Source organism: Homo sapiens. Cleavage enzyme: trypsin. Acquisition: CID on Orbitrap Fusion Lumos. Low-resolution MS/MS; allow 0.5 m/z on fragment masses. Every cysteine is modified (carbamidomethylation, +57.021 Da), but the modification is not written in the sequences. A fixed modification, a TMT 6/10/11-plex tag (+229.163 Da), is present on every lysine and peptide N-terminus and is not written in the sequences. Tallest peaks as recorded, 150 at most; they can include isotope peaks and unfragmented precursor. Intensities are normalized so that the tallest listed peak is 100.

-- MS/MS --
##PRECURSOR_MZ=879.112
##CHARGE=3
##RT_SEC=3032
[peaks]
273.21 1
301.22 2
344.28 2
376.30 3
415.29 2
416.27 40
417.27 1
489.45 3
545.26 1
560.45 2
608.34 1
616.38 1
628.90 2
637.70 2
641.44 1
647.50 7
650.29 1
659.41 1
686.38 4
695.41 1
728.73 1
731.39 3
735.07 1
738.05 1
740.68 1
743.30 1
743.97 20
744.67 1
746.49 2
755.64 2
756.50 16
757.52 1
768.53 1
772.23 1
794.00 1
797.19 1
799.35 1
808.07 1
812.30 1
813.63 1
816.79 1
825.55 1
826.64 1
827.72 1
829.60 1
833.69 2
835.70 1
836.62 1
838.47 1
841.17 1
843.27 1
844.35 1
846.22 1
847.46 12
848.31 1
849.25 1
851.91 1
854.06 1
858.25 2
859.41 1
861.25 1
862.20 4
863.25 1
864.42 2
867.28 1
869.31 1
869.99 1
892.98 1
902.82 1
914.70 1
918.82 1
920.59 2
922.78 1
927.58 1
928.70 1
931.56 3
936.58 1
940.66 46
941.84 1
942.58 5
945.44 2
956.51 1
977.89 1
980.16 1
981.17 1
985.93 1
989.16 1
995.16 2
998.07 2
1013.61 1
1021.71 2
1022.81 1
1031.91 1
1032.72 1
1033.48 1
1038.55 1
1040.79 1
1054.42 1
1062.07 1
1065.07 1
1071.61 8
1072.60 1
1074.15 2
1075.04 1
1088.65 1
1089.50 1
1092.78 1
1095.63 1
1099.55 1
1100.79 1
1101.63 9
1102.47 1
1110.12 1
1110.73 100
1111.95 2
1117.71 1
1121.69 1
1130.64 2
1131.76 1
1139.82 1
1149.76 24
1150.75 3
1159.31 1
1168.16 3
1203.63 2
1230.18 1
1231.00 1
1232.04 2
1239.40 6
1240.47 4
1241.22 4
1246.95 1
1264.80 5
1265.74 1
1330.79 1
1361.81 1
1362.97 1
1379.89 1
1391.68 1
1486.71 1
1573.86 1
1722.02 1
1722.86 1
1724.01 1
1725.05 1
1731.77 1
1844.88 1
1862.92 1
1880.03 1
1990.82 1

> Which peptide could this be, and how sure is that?
ADPGADGEASRDDGATSSVSALK, high, 99%

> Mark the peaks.
- y21²⁺, 1110.73
- y17²⁺, 940.66
- b2, 416.27
- y10, 1149.76
- b13²⁺, 743.97
- b6, 756.50
- y15²⁺, 847.46
- y21-H2O²⁺, 1101.63
- y4, 647.50
- y11, 1264.80
- b8, 942.58
- b12²⁺, 686.38
- y2, 489.45
- y22²⁺, 1168.16
- y1, 376.30
- y10 13C, 1150.75
- y17-H2O²⁺, 931.56
- y6, 833.69
- b19²⁺, 995.16
- y7, 920.59
- b22²⁺, 1130.64
- b6 13C, 757.52
- b2 13C, 417.27
- y11 13C, 1265.74

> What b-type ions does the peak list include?
b2, b6, b8, b12, b13, b19 and b22.

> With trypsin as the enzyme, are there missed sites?
missed=1; after R11.

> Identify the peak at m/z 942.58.
mz=942.58; ion=b8; description=the first 8 residues (ADPGADGE), charge 1+

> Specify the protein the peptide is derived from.
DNA polymerase epsilon catalytic subunit A (POLE, Q07864), residues 11 to 33.